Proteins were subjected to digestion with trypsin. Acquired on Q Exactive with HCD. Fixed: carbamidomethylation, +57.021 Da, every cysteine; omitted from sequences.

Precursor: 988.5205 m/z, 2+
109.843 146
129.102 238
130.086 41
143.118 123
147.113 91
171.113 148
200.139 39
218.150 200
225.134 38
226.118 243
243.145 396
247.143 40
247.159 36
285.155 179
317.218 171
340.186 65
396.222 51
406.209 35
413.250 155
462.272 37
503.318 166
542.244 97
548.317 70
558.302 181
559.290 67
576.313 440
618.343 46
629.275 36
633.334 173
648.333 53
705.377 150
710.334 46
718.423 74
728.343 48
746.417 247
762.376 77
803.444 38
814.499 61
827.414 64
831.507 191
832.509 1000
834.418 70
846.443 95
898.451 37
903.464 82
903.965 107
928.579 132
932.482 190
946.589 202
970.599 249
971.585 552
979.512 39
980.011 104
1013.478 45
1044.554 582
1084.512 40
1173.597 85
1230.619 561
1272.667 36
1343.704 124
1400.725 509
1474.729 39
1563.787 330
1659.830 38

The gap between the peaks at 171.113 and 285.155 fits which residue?
Difference 114.042, in line with asparagine (N) (residue mass 114.043).

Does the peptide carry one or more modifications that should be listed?
No, none to report.

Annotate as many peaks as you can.
129.102 = y(1)-H2O; 130.086 = y(1)-NH3; 143.118 = a(2); 147.113 = y(1); 171.113 = b(2); 200.139 = y(2)-H2O; 218.150 = y(2); 243.145 = internal NK; 285.155 = b(3); 317.218 = y(3); 340.186 = internal EPL; 396.222 = b(4)-NH3; 406.209 = internal NKY; 413.250 = b(4); 462.272 = internal KYGI; 503.318 = y(5); 542.244 = internal PLESD; 548.317 = a(5); 558.302 = b(5)-H2O; 559.290 = b(5)-NH3; 576.313 = b(5); 618.343 = y(6); 629.275 = internal PLESDS; 633.334 = b(6); 705.377 = y(7); 718.423 = a(7); 746.417 = b(7); 803.444 = b(8); 834.418 = y(8); 846.443 = y(16)(2+); 903.464 = y(17)(2+); 903.965 = y(17)(2+) M+1; 932.482 = b(9); 979.512 = precursor-H2O(2+); 980.011 = precursor-NH3(2+); 1044.554 = y(10); 1173.597 = y(11); 1230.619 = y(12); 1343.704 = y(13); 1400.725 = y(14); 1563.787 = y(15); 1659.830 = b(16)

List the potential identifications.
{"AVNKYGIGEPLESDSVVAK": "very high"}